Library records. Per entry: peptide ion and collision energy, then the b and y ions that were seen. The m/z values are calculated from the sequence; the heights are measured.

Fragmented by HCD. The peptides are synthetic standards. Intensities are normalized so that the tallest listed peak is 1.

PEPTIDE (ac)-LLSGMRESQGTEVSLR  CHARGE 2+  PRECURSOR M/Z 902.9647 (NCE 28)
(175.119, 1.000) = y1
(269.186, 0.310) = b2
(288.203, 0.120) = y2
(356.218, 0.110) = b3
(375.235, 0.340) = y3
(413.239, 0.150) = b4
(474.303, 0.930) = y4
(603.346, 0.080) = y5
(700.381, 0.180) = b6
(715.851, 0.060) = b13++
(725.359, 0.100) = y13++
(761.415, 0.310) = y7
(825.417, 0.060) = y15++
(889.474, 0.160) = y8
(976.506, 0.460) = y9
(1044.514, 0.170) = b9
(1105.548, 0.220) = y10
(1202.583, 0.110) = b11
(1331.626, 0.460) = b12
(1430.694, 0.170) = b13
(1630.811, 0.130) = b15

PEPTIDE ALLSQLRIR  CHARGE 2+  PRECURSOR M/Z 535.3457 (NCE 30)
(175.119, 1.000) = y1
(185.128, 0.917) = b2
(288.203, 0.175) = y2
(298.213, 0.227) = b3
(343.227, 0.093) = y5++
(385.245, 0.082) = b4
(386.743, 0.175) = y6++
(443.285, 0.639) = y7++
(444.304, 0.072) = y3
(499.827, 0.237) = y8++
(557.388, 0.103) = y4
(626.387, 0.021) = b6
(685.447, 0.093) = y5
(772.479, 0.412) = y6
(782.488, 0.361) = b7
(885.563, 0.237) = y7
(895.572, 0.392) = b8

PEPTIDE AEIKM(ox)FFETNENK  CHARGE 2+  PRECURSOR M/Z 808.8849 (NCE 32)
(147.113, 0.240) = y1
(201.087, 1.000) = b2
(261.156, 0.730) = y2
(314.171, 0.230) = b3
(390.198, 0.140) = y3
(442.266, 0.140) = b4
(504.241, 0.290) = y4
(506.744, 0.020) = b8++
(588.255, 0.130) = y9++
(589.301, 0.170) = b5
(605.289, 0.570) = y5
(652.303, 0.490) = y10++
(708.845, 0.320) = y11++
(734.332, 0.410) = y6
(736.370, 0.170) = b6
(773.366, 0.020) = y12++
(881.400, 0.540) = y7
(883.438, 0.100) = b7
(1012.481, 0.090) = b8
(1028.468, 0.880) = y8
(1113.529, 0.020) = b9
(1175.504, 0.610) = y9
(1227.571, 0.020) = b10
(1303.599, 0.190) = y10
(1356.614, 0.050) = b11
(1470.657, 0.020) = b12

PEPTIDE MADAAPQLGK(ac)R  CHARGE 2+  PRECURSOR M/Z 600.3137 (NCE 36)
(175.119, 0.050) = y1
(203.085, 0.090) = b2
(318.112, 0.230) = b3
(370.724, 0.100) = y6++
(389.149, 0.080) = b4
(402.246, 0.080) = y3
(460.186, 0.030) = b5
(515.330, 0.090) = y4
(643.389, 0.050) = y5
(740.441, 1.000) = y6
(811.478, 0.160) = y7
(882.516, 0.150) = y8
(997.543, 0.150) = y9
(1068.580, 0.040) = y10

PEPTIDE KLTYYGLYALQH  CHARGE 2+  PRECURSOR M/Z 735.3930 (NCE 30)
(156.077, 1.000) = y1
(242.186, 0.170) = b2
(284.135, 0.180) = y2
(343.234, 0.100) = b3
(397.219, 0.150) = y3
(468.257, 0.180) = y4
(501.768, 0.010) = b8++
(506.297, 0.100) = b4
(537.287, 0.040) = b9++
(631.320, 0.170) = y5
(669.361, 0.100) = b5
(726.382, 0.160) = b6
(744.404, 0.050) = y6
(801.425, 0.290) = y7
(839.466, 0.120) = b7
(964.489, 0.240) = y8
(1002.529, 0.100) = b8
(1073.567, 0.190) = b9
(1127.552, 0.150) = y9
(1186.651, 0.170) = b10
(1228.600, 0.300) = y10
(1314.709, 0.160) = b11
(1341.684, 0.090) = y11

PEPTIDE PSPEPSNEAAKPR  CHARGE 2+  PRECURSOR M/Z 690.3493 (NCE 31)
(175.119, 0.010) = y1
(185.092, 0.170) = b2
(272.172, 0.090) = y2
(282.145, 0.010) = b3
(400.267, 0.030) = y3
(411.187, 0.140) = b4
(471.304, 0.030) = y4
(485.259, 0.680) = y9++
(542.341, 0.070) = y5
(549.781, 0.050) = y10++
(598.307, 1.000) = y11++
(641.823, 0.270) = y12++
(671.383, 0.030) = y6
(785.426, 0.030) = y7
(872.458, 0.040) = y8
(969.511, 0.790) = y9
(1098.554, 0.040) = y10
(1195.607, 0.180) = y11
(1282.639, 0.040) = y12

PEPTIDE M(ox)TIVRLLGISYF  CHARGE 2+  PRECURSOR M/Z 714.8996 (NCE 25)
(166.086, 0.620) = y1
(249.090, 0.160) = b2
(329.150, 0.720) = y2
(362.174, 0.150) = b3
(416.182, 0.450) = y3
(422.260, 0.050) = b7++
(450.770, 0.180) = b8++
(507.312, 0.140) = b9++
(550.828, 0.280) = b10++
(586.287, 0.080) = y5
(617.344, 0.040) = b5
(699.371, 0.040) = y6
(730.428, 0.070) = b6
(843.512, 0.430) = b7
(900.534, 0.210) = b8
(968.556, 0.100) = y8
(1013.618, 1.000) = b9
(1067.625, 0.150) = y9
(1100.650, 0.470) = b10
(1180.709, 0.050) = y10
(1263.713, 0.110) = b11

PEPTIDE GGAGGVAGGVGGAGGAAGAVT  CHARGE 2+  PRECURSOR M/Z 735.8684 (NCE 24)
(120.066, 0.098) = y1
(219.134, 0.537) = y2
(243.109, 0.024) = b4
(300.130, 0.049) = b5
(347.193, 0.073) = y4
(399.199, 0.268) = b6
(418.230, 0.049) = y5
(470.236, 0.220) = b7
(527.257, 0.732) = b8
(584.279, 0.098) = b9
(603.310, 0.073) = y8
(683.347, 0.268) = b10
(731.368, 0.049) = y10
(740.369, 0.098) = b11
(788.390, 0.171) = y11
(797.390, 0.049) = b12
(868.427, 0.122) = b13
(887.458, 0.049) = y12
(925.449, 0.049) = b14
(982.470, 0.098) = b15
(1001.501, 0.098) = y14
(1053.507, 0.293) = b16
(1072.538, 0.098) = y15
(1124.544, 0.268) = b17
(1181.566, 0.317) = b18
(1252.603, 1.000) = b19

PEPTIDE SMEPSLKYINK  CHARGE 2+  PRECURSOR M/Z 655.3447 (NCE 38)
(147.113, 0.320) = y1
(219.080, 1.000) = b2
(261.156, 0.500) = y2
(348.122, 0.130) = b3
(374.240, 0.160) = y3
(433.261, 0.080) = y7++
(481.787, 0.270) = y8++
(537.303, 0.640) = y4
(665.398, 0.280) = y5
(778.482, 0.140) = y6
(865.514, 0.360) = y7
(936.450, 0.040) = b8
(962.567, 0.570) = y8

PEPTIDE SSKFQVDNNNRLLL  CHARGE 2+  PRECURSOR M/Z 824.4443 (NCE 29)
(132.102, 0.010) = y1
(175.071, 0.040) = b2
(245.186, 0.060) = y2
(303.166, 0.340) = b3
(450.235, 0.610) = b4
(486.267, 0.020) = y8++
(514.371, 0.080) = y4
(578.293, 0.290) = b5
(628.414, 0.120) = y5
(645.813, 0.280) = b11++
(673.365, 0.020) = y11++
(677.362, 0.270) = b6
(702.355, 0.450) = b12++
(737.412, 0.550) = y12++
(742.457, 0.120) = y6
(758.897, 0.760) = b13++
(780.928, 0.120) = y13++
(792.389, 0.230) = b7
(856.500, 0.580) = y7
(906.432, 0.030) = b8
(971.527, 1.000) = y8
(1020.474, 0.020) = b9
(1070.595, 0.830) = y9
(1134.517, 0.020) = b10
(1198.654, 0.880) = y10
(1290.619, 0.030) = b11
(1345.722, 0.940) = y11
(1403.703, 0.020) = b12
(1473.817, 0.020) = y12

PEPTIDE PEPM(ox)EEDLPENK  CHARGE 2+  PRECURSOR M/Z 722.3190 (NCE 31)
(147.113, 0.070) = y1
(227.103, 0.230) = b2
(261.156, 0.150) = y2
(471.191, 0.010) = b4
(487.251, 0.320) = y4
(560.745, 0.020) = y9++
(600.335, 0.120) = y5
(609.271, 1.000) = y10++
(715.362, 0.060) = y6
(844.405, 0.040) = y7
(957.387, 0.080) = b8
(973.447, 0.110) = y8
(1120.483, 0.040) = y9
(1217.535, 0.210) = y10
(1346.578, 0.020) = y11

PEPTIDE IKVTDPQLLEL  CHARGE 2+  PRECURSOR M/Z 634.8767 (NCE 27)
(132.102, 0.265) = y1
(242.186, 0.177) = b2
(261.145, 0.309) = y2
(341.255, 0.074) = b3
(374.229, 0.162) = y3
(391.724, 0.221) = b7++
(442.302, 0.103) = b4
(448.266, 0.647) = b8++
(487.313, 0.044) = y4
(504.808, 0.353) = b9++
(557.329, 0.515) = b5
(569.329, 0.471) = b10++
(712.424, 0.294) = y6
(782.441, 0.559) = b7
(827.451, 0.044) = y7
(895.525, 1.000) = b8
(1008.609, 0.882) = b9
(1027.567, 0.029) = y9
(1137.651, 0.294) = b10
(1155.662, 0.029) = y10